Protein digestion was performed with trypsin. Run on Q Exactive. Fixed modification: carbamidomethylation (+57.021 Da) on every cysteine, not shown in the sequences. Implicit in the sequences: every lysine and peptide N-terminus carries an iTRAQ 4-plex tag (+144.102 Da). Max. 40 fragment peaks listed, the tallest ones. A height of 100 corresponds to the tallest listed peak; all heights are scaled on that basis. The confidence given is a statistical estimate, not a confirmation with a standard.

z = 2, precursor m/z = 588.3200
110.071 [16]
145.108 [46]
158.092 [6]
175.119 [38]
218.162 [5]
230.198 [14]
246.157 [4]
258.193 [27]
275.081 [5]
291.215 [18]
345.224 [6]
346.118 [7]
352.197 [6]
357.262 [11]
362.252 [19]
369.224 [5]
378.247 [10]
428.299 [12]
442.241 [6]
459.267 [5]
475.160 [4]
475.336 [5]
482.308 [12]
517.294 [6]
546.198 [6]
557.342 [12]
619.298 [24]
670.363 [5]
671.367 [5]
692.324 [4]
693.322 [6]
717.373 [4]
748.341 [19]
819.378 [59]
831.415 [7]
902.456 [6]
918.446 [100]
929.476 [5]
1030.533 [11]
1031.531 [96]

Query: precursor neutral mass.
The expression (m/z − 1.00728) × 2 evaluates to 1174.625 Da.

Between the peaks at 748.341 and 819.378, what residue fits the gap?
A residue mass of 71.037, that of alanine (A), matches the observed gap of 71.037.

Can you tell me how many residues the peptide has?
Peptide length = 9 residues.

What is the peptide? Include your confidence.
#1 IVAECNAVR (prob. 99%)

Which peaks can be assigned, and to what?
145.11,intact tag
158.09,y(1)-NH3
175.12,y(1)
230.20,a(1)
258.19,b(1)
275.08,internal CN
345.22,y(3)
346.12,internal CNA
357.26,b(2)
428.30,b(3)
442.24,y(4)-NH3
459.27,y(4)
475.16,internal AECN
557.34,b(4)
619.30,y(5)
717.37,b(5)
748.34,y(6)
819.38,y(7)
831.42,b(6)
902.46,b(7)
918.45,y(8)

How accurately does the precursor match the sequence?
m/z calculated: 588.3198. Resulting error: +0.4 ppm.

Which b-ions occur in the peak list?
b1, b2, b3, b4, b5, b6 and b7.

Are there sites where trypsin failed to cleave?
Count: 0.

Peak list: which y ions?
y1, y3, y4, y5, y6, y7 and y8.